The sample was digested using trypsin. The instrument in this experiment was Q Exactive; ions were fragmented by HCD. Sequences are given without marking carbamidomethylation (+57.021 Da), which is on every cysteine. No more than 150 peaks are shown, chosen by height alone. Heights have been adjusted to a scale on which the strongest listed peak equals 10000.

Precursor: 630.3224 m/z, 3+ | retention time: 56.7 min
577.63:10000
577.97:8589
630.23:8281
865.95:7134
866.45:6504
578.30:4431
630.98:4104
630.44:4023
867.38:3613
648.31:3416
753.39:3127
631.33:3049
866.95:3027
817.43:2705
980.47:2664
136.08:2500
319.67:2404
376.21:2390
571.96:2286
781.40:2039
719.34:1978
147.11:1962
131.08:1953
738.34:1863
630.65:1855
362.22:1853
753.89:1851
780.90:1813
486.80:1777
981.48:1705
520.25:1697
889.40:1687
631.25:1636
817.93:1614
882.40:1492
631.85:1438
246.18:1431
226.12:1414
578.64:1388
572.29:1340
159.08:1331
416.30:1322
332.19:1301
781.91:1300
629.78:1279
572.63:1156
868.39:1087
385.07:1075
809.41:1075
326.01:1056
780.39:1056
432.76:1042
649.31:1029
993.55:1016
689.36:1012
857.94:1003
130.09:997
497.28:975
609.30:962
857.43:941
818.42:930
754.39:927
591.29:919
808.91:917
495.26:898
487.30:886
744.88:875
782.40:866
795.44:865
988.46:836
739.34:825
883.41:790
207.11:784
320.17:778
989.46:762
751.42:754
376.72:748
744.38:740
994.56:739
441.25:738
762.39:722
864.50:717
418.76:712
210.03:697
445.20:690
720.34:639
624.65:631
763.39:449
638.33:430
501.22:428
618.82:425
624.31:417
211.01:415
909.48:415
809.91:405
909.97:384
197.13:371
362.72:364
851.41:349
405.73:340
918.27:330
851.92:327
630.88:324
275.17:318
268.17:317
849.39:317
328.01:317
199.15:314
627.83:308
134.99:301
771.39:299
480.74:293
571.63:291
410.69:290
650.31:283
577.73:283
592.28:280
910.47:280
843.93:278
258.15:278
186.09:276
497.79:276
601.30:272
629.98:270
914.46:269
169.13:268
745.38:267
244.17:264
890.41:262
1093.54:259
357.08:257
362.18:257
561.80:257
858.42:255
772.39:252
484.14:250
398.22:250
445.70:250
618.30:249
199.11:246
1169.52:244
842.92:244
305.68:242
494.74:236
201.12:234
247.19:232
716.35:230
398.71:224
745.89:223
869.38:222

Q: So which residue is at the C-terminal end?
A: Lysine, symbol K.

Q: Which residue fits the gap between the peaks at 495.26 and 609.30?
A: A residue mass of 114.04, that of asparagine (N), matches the observed gap of 114.04.

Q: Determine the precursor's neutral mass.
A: 1887.945 Da, from (m/z − 1.00728) × 3.

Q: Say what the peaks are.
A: y1 +K 147.11; y2 +Q 275.17; y3 +G 332.19; y4 +Y 495.26; y5 +N 609.30; y6 +E 738.34; y7 +E 867.38; y8 +L 980.47; y11²⁺ +RQI 689.36; y12²⁺ +Q 753.39; y13²⁺ +Q 817.43; y14²⁺ +P 865.95; y14³⁺ 577.63; b2 +AS 159.08; b7²⁺ 398.71; b8 +I 909.48; y1-NH3 130.09; y2-NH3 258.15; y5-NH3 592.28; y12-H2O²⁺ 744.38; y12-NH3²⁺ 744.88; y13-NH3²⁺ 808.91; y14-NH3²⁺ 857.43; a2 131.08; precursor-H2O³⁺ 624.31; precursor-NH3³⁺ 624.65; internal PQQRQI 751.42; imm(Y) 136.08; y14³⁺ iso1 577.97; y14³⁺ iso2 578.30; y14³⁺ iso3 578.64; y6 iso1 739.34; y12²⁺ iso1 753.89; y12²⁺ iso2 754.39; y13-NH3²⁺ iso1 809.41; y13-NH3²⁺ iso2 809.91; y13²⁺ iso1 817.93; y13²⁺ iso2 818.42; y14-NH3²⁺ iso1 857.94; y14²⁺ iso1 866.45; y14²⁺ iso2 866.95; y7 iso1 868.39; b8 iso1 910.47; y8 iso1 981.48

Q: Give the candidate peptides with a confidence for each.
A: ASPQQRQILEENYGQK
Confidence in the match: very strong